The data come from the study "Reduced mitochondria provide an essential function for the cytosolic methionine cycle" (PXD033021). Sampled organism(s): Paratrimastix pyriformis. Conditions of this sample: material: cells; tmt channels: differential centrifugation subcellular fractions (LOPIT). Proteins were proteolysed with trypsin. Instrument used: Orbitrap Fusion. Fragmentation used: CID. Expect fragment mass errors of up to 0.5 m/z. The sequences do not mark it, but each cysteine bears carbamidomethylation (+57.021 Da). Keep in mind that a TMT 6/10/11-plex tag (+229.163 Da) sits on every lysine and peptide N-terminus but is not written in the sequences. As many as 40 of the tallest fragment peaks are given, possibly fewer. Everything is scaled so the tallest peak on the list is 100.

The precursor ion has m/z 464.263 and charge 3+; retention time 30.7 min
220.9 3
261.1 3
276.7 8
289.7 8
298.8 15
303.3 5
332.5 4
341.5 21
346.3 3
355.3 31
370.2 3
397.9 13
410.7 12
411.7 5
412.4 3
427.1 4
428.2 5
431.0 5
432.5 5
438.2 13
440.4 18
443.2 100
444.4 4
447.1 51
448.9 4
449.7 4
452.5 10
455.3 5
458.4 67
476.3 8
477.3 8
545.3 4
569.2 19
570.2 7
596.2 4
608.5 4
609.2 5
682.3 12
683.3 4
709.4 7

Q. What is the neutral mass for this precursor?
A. Multiplying (m/z − 1.00728) by 3 gives a neutral mass of 1389.767 Da.

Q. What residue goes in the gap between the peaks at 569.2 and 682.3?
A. They sit 113.1 apart, and that matches leucine or isoleucine (L/I) (residue mass 113.1).

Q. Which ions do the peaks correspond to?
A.
303.3  y2 +QR
440.4  y3 +H
569.2  y4 +E
682.3  y5 +I
341.5  y5^2
438.2  b2 +AH
298.8  b4^2 +TG
709.4  b5 +L
355.3  b5^2
476.3  b7^2 +IE
458.4  p-H2O^3
570.2  y4+i
683.3  y5+i

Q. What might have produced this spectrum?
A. AHTGLIEHQR
Confidence in the match: confident, 99%

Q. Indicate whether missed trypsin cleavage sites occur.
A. Missed sites: 0.

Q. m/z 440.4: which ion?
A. The ion y3 accounts for m/z 440.4: the last 3 residues (HQR), charge 1+.